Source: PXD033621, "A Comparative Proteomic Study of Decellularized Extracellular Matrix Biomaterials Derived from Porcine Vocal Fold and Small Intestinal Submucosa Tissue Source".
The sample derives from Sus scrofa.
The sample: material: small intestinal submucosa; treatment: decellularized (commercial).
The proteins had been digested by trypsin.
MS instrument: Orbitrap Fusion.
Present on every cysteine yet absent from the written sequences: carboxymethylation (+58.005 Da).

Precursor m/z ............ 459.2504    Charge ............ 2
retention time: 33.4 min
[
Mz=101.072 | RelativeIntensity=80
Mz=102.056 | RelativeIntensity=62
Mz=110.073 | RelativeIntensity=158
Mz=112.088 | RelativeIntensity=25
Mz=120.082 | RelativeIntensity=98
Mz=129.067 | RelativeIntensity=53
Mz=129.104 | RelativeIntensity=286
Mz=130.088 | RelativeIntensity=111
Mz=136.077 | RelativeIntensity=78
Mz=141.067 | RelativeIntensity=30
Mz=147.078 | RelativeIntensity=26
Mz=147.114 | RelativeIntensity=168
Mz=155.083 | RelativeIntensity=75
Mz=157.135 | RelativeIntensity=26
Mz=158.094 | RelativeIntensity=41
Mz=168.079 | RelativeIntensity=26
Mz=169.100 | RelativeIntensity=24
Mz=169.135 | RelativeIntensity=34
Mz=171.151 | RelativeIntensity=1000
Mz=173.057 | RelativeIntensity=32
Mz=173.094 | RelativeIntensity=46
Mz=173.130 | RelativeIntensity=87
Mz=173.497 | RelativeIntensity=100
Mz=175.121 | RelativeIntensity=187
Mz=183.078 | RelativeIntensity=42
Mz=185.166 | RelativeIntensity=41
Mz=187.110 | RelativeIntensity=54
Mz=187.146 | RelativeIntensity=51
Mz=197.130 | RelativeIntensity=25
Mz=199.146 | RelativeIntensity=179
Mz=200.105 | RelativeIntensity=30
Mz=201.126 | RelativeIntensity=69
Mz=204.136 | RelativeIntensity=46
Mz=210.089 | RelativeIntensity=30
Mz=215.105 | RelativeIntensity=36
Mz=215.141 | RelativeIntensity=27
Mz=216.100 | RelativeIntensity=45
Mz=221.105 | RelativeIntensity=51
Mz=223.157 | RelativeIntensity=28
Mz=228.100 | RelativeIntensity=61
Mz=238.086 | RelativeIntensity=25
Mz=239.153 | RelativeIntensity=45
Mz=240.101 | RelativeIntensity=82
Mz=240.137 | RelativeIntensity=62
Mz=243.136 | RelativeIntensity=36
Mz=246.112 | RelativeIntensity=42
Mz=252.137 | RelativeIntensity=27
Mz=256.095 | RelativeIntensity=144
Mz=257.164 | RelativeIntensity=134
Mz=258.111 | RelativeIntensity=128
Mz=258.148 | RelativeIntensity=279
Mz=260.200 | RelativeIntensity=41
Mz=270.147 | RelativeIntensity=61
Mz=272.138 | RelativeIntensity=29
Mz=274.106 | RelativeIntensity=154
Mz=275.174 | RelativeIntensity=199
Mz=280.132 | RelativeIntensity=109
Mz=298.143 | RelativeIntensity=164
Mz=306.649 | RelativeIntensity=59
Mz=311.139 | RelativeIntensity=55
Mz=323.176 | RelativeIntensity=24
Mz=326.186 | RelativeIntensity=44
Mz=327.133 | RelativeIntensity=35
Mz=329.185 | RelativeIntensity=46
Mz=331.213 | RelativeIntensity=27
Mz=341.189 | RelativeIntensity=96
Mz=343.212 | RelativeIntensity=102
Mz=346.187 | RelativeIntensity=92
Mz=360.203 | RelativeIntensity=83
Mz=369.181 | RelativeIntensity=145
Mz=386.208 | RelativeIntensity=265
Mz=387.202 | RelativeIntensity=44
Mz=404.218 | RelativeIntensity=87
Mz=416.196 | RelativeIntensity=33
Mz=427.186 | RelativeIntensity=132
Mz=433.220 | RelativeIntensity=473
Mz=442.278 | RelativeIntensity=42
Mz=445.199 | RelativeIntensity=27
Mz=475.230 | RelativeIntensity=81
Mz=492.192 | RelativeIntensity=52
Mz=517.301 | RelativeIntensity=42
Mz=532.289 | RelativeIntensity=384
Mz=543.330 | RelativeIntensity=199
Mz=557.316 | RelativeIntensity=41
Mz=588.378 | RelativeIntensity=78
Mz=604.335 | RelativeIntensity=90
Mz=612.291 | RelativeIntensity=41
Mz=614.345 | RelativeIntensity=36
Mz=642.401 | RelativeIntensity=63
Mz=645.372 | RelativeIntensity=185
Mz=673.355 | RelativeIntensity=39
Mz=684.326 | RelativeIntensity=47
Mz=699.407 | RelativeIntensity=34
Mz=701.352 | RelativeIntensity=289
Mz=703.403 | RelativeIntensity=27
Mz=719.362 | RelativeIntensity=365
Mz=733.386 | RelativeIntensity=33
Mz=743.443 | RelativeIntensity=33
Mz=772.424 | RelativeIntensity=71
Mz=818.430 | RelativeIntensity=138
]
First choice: VVS[Formyl]SIEQK - very likely, 90%
Mods: formylation on S3 | Elemental formula: C39H68N10O15 | Error: -0.3 ppm | Matched intensity: 39% | Bond coverage: 7 of 7 | Residues whose order the peaks leave open: none
Explained peaks: {"147.114": "y1", "275.174": "y2", "404.218": "y3", "517.301": "y4", "604.335": "y5", "719.362": "y6", "818.430": "y7", "199.146": "b2", "129.104": "y1-H2O", "130.088": "y1-NH3", "257.164": "y2-H2O", "258.148": "y2-NH3", "386.208": "y3-H2O", "701.352": "y6-H2O", "171.151": "a2", "445.199": "internal S[Formyl]SIE", "101.072": "imm. Q", "102.056": "imm. E"}